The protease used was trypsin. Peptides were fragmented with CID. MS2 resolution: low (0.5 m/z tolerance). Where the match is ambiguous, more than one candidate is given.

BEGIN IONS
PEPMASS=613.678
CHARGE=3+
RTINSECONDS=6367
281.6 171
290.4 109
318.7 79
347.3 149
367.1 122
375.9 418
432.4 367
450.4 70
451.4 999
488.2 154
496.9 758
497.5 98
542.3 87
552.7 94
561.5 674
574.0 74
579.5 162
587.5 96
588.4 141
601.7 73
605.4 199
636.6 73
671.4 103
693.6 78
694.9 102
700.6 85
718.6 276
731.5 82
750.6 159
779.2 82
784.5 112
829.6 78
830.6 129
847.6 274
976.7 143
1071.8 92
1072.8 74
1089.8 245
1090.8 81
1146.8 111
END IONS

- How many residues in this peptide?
  Length: 14 residues.

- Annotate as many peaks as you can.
  y1 +K(+304.21) 451.4, y2 +Q 579.5, y2²⁺ 290.4, y3 +G 636.6, y3²⁺ 318.7, y4 +G 693.6, y4²⁺ 347.3, y5 +G 750.6, y5²⁺ 375.9, y6²⁺ +I 432.4, y7²⁺ +E 496.9, y11²⁺ 731.5, b5 605.4, b6 +L 718.6, b7 +E 847.6, b8 +E 976.7, b9 +I 1089.8, b10 +G 1146.8, b10²⁺ 574.0, b13²⁺ +GGQ 694.9, y12-H2O²⁺ 779.2, b5-H2O 587.5, b5-NH3 588.4, b6-H2O 700.6, b9-H2O 1071.8, y8²⁺ or y2-H2O 561.5, b9 iso1 1090.8

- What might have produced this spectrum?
  - YTLNILEEIGGGQK(+304.21), confident

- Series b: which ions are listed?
  b5, b6, b7, b8, b9, b10 and b13.

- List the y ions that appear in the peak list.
  y1, y2, y3, y4, y5, y6, y7 and y11.

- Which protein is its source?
  Plastin-2 (LCP1, P13796), residues 502 to 515.

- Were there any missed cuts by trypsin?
  Missed sites: 0.